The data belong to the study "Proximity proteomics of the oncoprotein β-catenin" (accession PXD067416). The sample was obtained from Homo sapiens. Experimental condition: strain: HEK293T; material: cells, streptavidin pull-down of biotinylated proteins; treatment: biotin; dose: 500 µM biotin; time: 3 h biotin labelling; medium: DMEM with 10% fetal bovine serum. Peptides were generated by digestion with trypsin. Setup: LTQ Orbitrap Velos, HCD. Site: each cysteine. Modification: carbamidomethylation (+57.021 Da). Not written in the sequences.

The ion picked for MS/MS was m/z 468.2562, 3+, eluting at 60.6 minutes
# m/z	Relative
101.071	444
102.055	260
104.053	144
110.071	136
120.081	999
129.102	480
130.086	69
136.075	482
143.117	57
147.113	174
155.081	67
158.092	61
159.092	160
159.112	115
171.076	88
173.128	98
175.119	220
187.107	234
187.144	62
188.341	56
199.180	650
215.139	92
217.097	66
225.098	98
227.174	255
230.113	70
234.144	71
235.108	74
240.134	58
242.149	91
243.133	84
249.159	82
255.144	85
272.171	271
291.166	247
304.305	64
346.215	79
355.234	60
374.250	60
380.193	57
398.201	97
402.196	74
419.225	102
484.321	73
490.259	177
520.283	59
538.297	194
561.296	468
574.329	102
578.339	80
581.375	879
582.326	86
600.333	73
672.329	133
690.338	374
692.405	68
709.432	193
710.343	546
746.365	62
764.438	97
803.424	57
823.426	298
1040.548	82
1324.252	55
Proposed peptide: ISVATGALEAAQGSK
Reliability: 99%
Modified residues: none
Chemical formula: C59H103N17O22
Theoretical neutral mass: 1401.7464 Da
Precursor error: +0.3 ppm
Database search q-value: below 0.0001
Organism: Homo sapiens
Order taken from the database: I1-A7
Ions assigned: {"immonium Q": 101.07, "immonium E": 102.06, "y1-H2O": 129.10, "y1-NH3": 130.09, "y1": 147.11, "a2": 173.13, "y2": 234.14, "y3": 291.17, "y4-NH3": 402.20, "y4": 419.23, "y5": 490.26, "y6": 561.30, "b7-H2O": 582.33, "b7": 600.33, "y7-H2O": 672.33, "y7": 690.34, "y8": 803.42}